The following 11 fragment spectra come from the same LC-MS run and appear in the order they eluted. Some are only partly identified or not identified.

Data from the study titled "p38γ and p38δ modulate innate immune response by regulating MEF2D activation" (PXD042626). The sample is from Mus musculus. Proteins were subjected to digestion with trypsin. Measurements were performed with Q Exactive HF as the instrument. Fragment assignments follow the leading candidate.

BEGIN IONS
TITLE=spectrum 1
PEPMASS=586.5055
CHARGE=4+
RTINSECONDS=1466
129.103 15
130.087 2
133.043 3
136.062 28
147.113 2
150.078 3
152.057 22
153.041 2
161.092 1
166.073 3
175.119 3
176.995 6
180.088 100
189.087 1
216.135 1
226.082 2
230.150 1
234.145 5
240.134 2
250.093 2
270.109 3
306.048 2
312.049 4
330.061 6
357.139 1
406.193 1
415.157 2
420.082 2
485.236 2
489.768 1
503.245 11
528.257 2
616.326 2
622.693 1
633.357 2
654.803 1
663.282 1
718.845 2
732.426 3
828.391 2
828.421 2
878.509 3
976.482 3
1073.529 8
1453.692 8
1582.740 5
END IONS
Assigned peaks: 129.103 y(1)-18, 503.245 y(5), 1453.692 b(14)-98, 234.145 y(2), 1582.740 b(15)-98, 133.043 imm. C(cam), 147.113 y(1), 485.236 y(5)-18, 130.087 y(1)-17, 240.134 b(2)-17, 406.193 y(4), 663.282 y(6), 216.135 y(2)-18
Rank 1: KQGSEATKRPAS[+79.9663]DDEC[+57.0215]PGDSK [45%]; KQGS[+79.9663]EATKRPASDDEC[+57.0215]PGDSK [25%]; KQGSEAT[+79.9663]KRPASDDEC[+57.0215]PGDSK [20%]
Too few site-determining ions to place the modification firmly.
Organism: Mus musculus

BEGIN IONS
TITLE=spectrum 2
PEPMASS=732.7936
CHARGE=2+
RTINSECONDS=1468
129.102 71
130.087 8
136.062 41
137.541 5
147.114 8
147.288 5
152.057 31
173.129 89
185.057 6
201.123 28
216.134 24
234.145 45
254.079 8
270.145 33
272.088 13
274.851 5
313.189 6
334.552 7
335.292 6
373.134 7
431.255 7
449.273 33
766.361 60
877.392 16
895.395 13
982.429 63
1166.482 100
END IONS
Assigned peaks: 1166.482 y(11)-98, 173.129 a(2), 129.102 y(1)-18, 982.429 y(9), 766.361 y(7), 234.145 y(2), 270.145 b(3)-98, 449.273 y(4), 201.123 b(2), 216.134 y(2)-18, 877.392 y(8)-18, 895.395 y(8), 130.087 y(1)-17, 147.114 y(1), 431.255 y(4)-18
Rank 1: SLS[+79.9663]DSESDDSKSK [98%]
Monoisotopic mass: 1463.5665 Da | Precursor mass error: +4.2 ppm | Organism: Mus musculus | Residues the ladder does not order: S1-L2, S3-D4, S7-D9, S10-K11

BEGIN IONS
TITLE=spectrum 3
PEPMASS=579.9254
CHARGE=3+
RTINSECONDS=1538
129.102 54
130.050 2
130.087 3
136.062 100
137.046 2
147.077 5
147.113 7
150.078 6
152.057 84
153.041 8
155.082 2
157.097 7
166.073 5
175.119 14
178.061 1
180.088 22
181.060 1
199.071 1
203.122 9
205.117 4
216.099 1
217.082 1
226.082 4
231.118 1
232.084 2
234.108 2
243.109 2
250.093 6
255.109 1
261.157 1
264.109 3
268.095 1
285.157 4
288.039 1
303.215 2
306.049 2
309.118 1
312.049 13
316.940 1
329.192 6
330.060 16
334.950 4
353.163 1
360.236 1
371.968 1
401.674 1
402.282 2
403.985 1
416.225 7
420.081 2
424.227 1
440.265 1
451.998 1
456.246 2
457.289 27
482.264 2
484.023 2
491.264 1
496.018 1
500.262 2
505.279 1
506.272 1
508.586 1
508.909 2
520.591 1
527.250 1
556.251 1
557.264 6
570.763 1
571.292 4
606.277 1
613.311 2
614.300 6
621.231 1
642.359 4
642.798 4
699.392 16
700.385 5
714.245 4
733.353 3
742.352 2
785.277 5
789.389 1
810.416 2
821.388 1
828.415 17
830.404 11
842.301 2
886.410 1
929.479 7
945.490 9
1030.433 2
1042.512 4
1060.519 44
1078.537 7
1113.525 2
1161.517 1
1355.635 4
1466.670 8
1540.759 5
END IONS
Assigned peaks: 129.102 a(2), 457.289 y(4), 699.392 y(7), 157.097 b(2), 147.113 y(1), 929.479 y(9), 614.300 y(12)-98^2, 557.264 y(11)-98^2, 285.157 b(3), 642.798 y(13)-98^2, 642.359 y(6), 1355.635 y(14)-98, 130.087 y(1)-17, 1113.525 y(11)-98, 810.416 y(8)-18, 742.352 y(15)-98^2, 456.246 y(9)-18^2, 303.215 y(2), 243.109 int. AGN, 440.265 y(4)-17, 527.250 b(6), 360.236 y(3)
Rank 1: GVQAGNS[+79.9663]DTEGGQPGRK [95%]
Monoisotopic mass: 1736.7479 Da | Precursor mass error: +3.7 ppm | Organism: Mus musculus | Residues the ladder does not order: G1-V2, A4-N6, S7-D8, T9-E10, G12-Q13

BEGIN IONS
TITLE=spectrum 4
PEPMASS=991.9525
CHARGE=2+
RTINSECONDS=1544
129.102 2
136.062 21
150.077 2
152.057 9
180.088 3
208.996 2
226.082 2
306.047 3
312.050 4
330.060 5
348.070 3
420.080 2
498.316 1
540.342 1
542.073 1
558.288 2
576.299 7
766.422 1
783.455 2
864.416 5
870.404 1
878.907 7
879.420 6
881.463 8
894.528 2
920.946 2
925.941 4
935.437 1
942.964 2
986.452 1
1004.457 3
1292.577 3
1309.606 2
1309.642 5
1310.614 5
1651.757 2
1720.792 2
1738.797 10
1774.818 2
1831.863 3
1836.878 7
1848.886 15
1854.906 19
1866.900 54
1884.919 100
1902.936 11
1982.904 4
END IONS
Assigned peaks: 1738.797 b(18)-98, 881.463 b(7), 576.299 y(6), 864.416 y(10), 1309.642 b(13)-98, 1982.904 p, 1004.457 y(12)-98, 129.102 y(1)-18, 558.288 y(6)-18, 942.964 p-98^2, 1651.757 b(17)-98, 766.422 b(6), 540.342 b(4)
Rank 1: RVQRPEDAS[+79.9663]GGSSPSGTSK [45%]; RVQRPEDASGGSS[+79.9663]PSGTSK [30%]; none of these [25%]
Too few site-determining ions to place the modification firmly.

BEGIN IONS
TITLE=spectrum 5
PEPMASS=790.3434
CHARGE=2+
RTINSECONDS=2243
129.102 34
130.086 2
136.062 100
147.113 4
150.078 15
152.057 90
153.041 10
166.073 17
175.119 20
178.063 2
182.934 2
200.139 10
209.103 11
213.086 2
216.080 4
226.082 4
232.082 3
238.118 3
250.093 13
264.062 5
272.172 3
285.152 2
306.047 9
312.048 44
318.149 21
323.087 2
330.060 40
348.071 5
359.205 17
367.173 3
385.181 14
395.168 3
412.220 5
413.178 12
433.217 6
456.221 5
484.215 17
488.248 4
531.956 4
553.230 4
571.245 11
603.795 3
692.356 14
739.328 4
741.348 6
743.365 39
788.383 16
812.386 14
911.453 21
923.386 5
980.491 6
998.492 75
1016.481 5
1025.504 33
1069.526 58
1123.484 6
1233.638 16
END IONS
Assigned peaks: 998.492 y(10)-98, 1069.526 y(11)-98, 743.365 y(7), 911.453 y(9)-98, 175.119 y(1), 484.215 b(5), 359.205 y(3), 385.181 a(4), 812.386 y(8)-98, 413.178 b(4), 571.245 b(6), 741.348 p-98^2, 456.221 a(5), 553.230 b(6)-18, 739.328 b(8)-98, 488.248 y(4), 395.168 b(4)-18, 603.795 y(12)-98^2
Rank 1: SSTHASVS[+79.9663]PASEPSR [99%]
Monoisotopic mass: 1578.6675 Da | Precursor mass error: +3.0 ppm | Organism: Mus musculus | Residues the ladder does not order: S1-H4, V7-S8, P9-S11, P13-S14

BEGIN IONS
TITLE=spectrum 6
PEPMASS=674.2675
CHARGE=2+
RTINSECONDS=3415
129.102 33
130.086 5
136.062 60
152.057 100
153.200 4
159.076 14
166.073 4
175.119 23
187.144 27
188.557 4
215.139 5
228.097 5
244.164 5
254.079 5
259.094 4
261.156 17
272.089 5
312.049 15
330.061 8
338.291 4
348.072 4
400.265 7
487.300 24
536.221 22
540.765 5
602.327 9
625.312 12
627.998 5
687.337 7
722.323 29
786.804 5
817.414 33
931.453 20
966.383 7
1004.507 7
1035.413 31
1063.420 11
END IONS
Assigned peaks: 1035.413 y(9)-98, 722.323 y(6), 187.144 a(2), 175.119 y(1), 536.221 y(4), 966.383 y(8), 215.139 b(2)
Rank 1: TLS[+79.9663]DESVC[+57.0215]SNR [98%]
Monoisotopic mass: 1346.5174 Da | Precursor mass error: +2.3 ppm | Organism: Mus musculus | Residues the ladder does not order: T1-L2, D4-E5, S6-V7, C8-N10

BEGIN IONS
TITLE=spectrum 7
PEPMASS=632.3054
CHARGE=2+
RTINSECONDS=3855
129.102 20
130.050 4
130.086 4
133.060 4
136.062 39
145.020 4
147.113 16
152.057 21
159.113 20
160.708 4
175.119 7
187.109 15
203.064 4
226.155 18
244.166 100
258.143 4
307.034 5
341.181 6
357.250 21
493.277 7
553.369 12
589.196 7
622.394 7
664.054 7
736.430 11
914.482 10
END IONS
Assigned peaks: 244.166 y(2), 357.250 y(3), 129.102 y(1)-18, 159.113 a(2), 226.155 y(2)-18, 147.113 y(1), 187.109 b(2), 553.369 y(5), 736.430 y(7)-98, 622.394 y(6)-98, 130.086 y(1)-17
Rank 1: VSDQNS[+79.9663]PVLPK [98%]
Monoisotopic mass: 1262.5908 Da | Precursor mass error: +4.3 ppm | Organism: Mus musculus | Residues the ladder does not order: V1-S2, D3-S6, P7-V8

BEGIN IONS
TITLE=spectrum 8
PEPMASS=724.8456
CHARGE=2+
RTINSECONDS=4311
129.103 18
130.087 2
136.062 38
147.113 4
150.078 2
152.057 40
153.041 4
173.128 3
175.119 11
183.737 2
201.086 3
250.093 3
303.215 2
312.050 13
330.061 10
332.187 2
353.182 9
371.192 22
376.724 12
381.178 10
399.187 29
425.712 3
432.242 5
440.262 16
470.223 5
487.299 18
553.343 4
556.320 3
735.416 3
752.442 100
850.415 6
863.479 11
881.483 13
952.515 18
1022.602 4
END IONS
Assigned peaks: 752.442 y(7)-98, 399.187 b(4), 371.192 a(4), 487.299 y(4), 952.515 y(9)-98, 881.483 y(8)-98, 376.724 y(7)-98^2, 175.119 y(1), 381.178 b(4)-18, 850.415 y(7), 470.223 b(5), 425.712 y(7)^2, 556.320 y(5)-98, 201.086 int. AE, 303.215 y(2)
Rank 1: [-17.0265]-QSSLAEPVS[+79.9663]PSKR [99%]
Monoisotopic mass: 1447.6708 Da | Precursor mass error: +4.0 ppm | Organism: Mus musculus | Residues the ladder does not order: Q1-L4, P7-S9, P10-S11

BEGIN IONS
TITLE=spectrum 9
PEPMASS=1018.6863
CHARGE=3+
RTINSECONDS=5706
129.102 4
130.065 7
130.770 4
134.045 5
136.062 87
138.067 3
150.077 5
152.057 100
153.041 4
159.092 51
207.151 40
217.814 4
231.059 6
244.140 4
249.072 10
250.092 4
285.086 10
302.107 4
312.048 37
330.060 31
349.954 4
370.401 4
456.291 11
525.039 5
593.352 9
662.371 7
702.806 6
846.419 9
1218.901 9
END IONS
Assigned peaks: 159.092 imm. W, 456.291 b(4), 249.072 y(2), 593.352 b(5), 662.371 b(6)-98, 231.059 y(2)-18, 134.045 y(1), 244.140 b(2)
Rank 1: SRVIHS[+79.9663]S[+79.9663]DEGEDQTGEDEEDDEWDD [35%]; SRVIHS[+79.9663]SDEGEDQT[+79.9663]GEDEEDDEWDD [35%]; SRVIHSS[+79.9663]DEGEDQT[+79.9663]GEDEEDDEWDD [15%]
Too few site-determining ions to place the modification firmly.
Organism: Mus musculus

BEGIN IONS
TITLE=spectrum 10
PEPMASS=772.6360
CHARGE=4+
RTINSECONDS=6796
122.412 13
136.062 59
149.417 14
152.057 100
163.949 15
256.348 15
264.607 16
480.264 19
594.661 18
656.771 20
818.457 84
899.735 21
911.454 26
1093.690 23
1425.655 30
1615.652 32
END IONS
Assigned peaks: 818.457 y(8), 911.454 b(9), 480.264 y(4)
Rank 1: KGEPAEAEVPSEIKDSS[+79.9663]LPPQPAGIPAHR [30%]; KGEPAEAEVPS[+79.9663]EIKDSSLPPQPAGIPAHR [15%]; KGEPAEAEVPSEIKDS[+79.9663]SLPPQPAGIPAHR [15%]; none of these [40%]
Too few site-determining ions to place the modification firmly.

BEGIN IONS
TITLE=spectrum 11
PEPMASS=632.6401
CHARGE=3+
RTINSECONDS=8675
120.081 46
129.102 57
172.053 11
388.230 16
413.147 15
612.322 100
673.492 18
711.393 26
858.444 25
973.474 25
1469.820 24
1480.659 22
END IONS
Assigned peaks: 612.322 y(5), 120.081 imm. F, 711.393 y(6), 973.474 y(8), 858.444 y(7), 388.230 y(3)
Rank 1: SGKLS[+79.9663]QELDFVSHNVR [45%]; S[+79.9663]GKLSQELDFVSHNVR [45%]
Too few site-determining ions to place the modification firmly.
Organism: Mus musculus